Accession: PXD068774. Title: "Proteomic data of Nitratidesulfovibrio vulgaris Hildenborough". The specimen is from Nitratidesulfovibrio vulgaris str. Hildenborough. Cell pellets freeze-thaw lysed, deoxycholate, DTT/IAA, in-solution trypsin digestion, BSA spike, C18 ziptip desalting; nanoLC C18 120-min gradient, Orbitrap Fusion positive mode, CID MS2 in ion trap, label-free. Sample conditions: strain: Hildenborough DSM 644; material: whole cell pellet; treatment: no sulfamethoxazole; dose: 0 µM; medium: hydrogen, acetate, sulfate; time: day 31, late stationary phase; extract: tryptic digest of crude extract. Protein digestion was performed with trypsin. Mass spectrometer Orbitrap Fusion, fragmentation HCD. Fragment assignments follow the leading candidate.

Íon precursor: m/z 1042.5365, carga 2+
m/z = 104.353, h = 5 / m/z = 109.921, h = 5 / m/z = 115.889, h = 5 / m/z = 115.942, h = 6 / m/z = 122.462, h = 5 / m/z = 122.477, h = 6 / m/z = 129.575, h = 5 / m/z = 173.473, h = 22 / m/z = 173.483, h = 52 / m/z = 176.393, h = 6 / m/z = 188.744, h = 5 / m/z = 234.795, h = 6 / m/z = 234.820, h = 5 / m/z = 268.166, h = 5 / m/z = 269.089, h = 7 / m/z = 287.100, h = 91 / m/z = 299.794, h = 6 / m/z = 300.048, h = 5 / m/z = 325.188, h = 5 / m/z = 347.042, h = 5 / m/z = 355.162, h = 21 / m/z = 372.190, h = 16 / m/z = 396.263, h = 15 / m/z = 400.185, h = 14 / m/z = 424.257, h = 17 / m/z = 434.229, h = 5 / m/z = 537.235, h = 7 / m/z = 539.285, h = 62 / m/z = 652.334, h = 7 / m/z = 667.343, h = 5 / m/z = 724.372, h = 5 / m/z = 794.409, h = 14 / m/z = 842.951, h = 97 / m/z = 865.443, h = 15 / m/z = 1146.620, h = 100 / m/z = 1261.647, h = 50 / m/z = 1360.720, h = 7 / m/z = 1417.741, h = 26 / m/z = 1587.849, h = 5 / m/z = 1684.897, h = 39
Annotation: 434.229 = y4 | 652.334 = y6 +AF | 794.409 = y8 +AA | 865.443 = y9 +A | 1146.620 = y12 +PAL | 1261.647 = y13 +D | 1360.720 = y14 +V | 1417.741 = y15 +G | 1587.849 = y17 +GL | 1684.897 = y18 +P | 842.951 = y18²⁺ | 287.100 = b3 +DGN | 400.185 = b4 +I | 667.343 = b7 +PGL | 724.372 = b8 +G | 269.089 = b3-H2O | 537.235 = b6-NH3 | 372.190 = a4 | 268.166 = int(IPG) | 325.188 = int(NIP) | 424.257 = int(PGLGV) | 539.285 = int(PGLGVD)
Call: DGNIPGLGVDPALAAAAFSAEK
Certainty: high
Mass error: -0.1 ppm
Explained intensity: 77%
Bonds covered: 11 of 21
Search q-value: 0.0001
Organism: Nitratidesulfovibrio vulgaris